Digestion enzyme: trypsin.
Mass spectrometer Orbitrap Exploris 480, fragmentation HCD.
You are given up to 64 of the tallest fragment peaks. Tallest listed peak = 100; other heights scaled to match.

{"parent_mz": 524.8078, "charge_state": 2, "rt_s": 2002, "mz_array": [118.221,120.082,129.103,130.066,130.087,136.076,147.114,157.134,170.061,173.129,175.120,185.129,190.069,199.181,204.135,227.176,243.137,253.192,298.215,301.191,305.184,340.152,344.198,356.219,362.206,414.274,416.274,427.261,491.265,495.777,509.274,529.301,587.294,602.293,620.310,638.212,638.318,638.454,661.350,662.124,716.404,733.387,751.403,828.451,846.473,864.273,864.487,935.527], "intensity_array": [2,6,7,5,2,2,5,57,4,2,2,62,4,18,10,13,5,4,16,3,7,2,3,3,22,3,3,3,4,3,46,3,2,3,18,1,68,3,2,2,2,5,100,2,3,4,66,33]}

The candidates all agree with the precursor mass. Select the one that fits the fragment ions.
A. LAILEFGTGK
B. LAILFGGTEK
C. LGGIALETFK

Answer: A
Matched b and y fragment ions: 11 for A, 7 for B and 2 for C.

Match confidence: 0.99
Peaks accounted for: imm(F) = 120.082; y1-H2O = 129.103; y1-NH3 = 130.087; y1 = 147.114; a2 = 157.134; b2 = 185.129; int IL-CO = 199.181; y2 = 204.135; int IL = 227.176; int LE = 243.137; b3 = 298.215; y3 = 305.184; y4-H2O = 344.198; int ILE = 356.219; y4 = 362.206; int AILE = 427.261; y5-H2O = 491.265; y5 = 509.274; y6-H2O = 620.310; y6 = 638.318; y7-H2O = 733.387; y7 = 751.403; y8-H2O = 846.473; y8 = 864.487; y9 = 935.527